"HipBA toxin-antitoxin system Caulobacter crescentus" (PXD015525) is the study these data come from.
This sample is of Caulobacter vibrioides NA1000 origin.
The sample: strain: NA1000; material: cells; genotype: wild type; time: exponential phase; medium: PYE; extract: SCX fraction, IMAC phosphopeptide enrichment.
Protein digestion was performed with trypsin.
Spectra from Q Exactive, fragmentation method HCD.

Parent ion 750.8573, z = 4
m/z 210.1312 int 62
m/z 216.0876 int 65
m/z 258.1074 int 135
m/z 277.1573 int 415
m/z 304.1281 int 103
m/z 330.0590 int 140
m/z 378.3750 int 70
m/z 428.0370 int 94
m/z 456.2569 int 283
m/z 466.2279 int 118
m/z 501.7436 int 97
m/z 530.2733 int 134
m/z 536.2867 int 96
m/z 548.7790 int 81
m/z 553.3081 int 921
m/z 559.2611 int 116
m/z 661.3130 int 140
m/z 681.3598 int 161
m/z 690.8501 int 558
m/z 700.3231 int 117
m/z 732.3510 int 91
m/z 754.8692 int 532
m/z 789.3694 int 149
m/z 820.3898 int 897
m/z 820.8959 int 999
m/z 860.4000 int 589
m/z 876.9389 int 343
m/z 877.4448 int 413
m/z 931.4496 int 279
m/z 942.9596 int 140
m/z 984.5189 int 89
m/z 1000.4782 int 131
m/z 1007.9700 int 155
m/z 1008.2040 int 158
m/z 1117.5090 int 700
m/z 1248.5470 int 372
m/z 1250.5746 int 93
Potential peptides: {"[-17.0265]-QPIHAMAGAAADMLMQGVEREEGAPPPSR": 0.99}
Chemical formula: C126H202N38O41S3
Precursor mass error: -1.7 ppm
Source protein: LacI-family transcriptional regulator (CCNA_02132, A0A0H3C9V7)
Residues: 294-322
Residues whose order the peaks leave open: Q1-A5, G17-E22, G23-A24, P26-R29
Interpreted peaks: 258.1074 (internal-AAD) | 277.1573 (y5 2+) | 456.2569 (y4) | 466.2279 (b10 2+) | 501.7436 (b11 2+) | 530.2733 (b5) | 536.2867 (y5-NH3) | 553.3081 (y5) | 559.2611 (b12 2+) | 661.3130 (b6) | 681.3598 (y7) | 690.8501 (y13 2+) | 732.3510 (b7) | 754.8692 (y14 2+) | 789.3694 (b8) | 820.3898 (y15 2+) | 820.8959 (y15 2+ 13C) | 860.4000 (b9) | 876.9389 (y16 2+) | 877.4448 (y16 2+ 13C) | 931.4496 (b10) | 1117.5090 (b12) | 1248.5470 (b13)